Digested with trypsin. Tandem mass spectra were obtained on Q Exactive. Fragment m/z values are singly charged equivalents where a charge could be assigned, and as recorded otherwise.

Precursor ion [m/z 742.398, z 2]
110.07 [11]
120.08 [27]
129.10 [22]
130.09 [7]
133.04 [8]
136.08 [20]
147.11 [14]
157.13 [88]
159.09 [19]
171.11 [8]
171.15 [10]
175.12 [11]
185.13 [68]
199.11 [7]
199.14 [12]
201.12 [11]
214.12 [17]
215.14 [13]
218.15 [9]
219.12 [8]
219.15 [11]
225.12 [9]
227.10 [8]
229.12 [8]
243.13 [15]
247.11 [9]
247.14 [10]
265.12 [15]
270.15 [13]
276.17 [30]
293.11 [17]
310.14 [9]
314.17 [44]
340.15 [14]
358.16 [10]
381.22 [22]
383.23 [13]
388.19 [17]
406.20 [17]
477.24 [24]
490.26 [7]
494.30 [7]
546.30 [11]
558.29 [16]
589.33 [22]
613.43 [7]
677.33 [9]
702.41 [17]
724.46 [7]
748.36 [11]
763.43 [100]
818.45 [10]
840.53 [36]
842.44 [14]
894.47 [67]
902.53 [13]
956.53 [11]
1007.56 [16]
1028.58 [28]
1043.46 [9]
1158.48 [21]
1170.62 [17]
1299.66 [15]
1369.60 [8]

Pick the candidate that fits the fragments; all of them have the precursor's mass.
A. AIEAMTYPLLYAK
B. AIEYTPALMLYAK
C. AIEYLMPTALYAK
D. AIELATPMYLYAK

Select C (AIEYLMPTALYAK). Match counts for b and y ions: 8 for A, 10 for B, 12 for C and 8 for D.

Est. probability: 0.99
Annotation: 147.11 [y1], 218.15 [y2], 381.22 [y3], 494.30 [y4], 763.43 [y7], 894.47 [y8], 1007.56 [y9], 1170.62 [y10], 1299.66 [y11], 185.13 [b2], 314.17 [b3], 477.24 [b4], 129.10 [y1-H2O], 130.09 [y1-NH3], 201.12 [y2-NH3], 157.13 [a2], 171.11 [int. PT-CO], 199.11 [int. PT], 215.14 [int. IE-CO], 225.12 [int. IE-H2O], 243.13 [int. IE], 265.12 [int. EY-CO], 270.15 [int. PTA], 293.11 [int. EY], 383.23 [int. PTAL], 388.19 [int. IEY-H2O], 406.20 [int. IEY], 546.30 [int. PTALY], 136.08 [imm(Y)]